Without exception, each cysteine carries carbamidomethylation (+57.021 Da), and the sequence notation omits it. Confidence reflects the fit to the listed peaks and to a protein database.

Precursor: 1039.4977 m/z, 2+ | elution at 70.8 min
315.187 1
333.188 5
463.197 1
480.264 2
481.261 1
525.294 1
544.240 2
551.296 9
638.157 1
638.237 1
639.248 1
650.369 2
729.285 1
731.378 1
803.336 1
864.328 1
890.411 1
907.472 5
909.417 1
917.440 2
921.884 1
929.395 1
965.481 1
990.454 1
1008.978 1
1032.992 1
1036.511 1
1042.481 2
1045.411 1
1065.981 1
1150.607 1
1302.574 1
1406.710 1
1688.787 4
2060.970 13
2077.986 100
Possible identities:
1) IDNSNQEQLEEQVAFWK (confidence 0.99)
Monoisotopic mass: 2076.9752 Da
Intensity explained: 75%
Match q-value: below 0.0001
Protein: GTPase Era (era, A0A1M5UDU2)
Protein positions: 122-138
Identified fragments:
315.187 1 none
333.188 5 y2
463.197 1 none
480.264 2 y3
481.261 1 none
525.294 1 none
544.240 2 b5
551.296 9 y4
638.157 1 none
638.237 1 none
639.248 1 none
650.369 2 y5
729.285 1 none
731.378 1 none
803.336 1 none
864.328 1 none
890.411 1 none
907.472 5 y7
909.417 1 none
917.440 2 none
921.884 1 none
929.395 1 b8
965.481 1 none
990.454 1 none
1008.978 1 none
1032.992 1 none
1036.511 1 y8
1042.481 2 b9
1045.411 1 none
1065.981 1 none
1150.607 1 none
1302.574 1 none
1406.710 1 y11
1688.787 4 none
2060.970 13 none
2077.986 100 p

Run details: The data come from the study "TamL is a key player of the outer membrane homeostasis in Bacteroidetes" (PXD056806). Sampled organism(s): Flavobacterium johnsoniae. Conditions of this sample: medium: CYE medium. Cleavage enzyme: trypsin. Instrument = timsTOF Pro.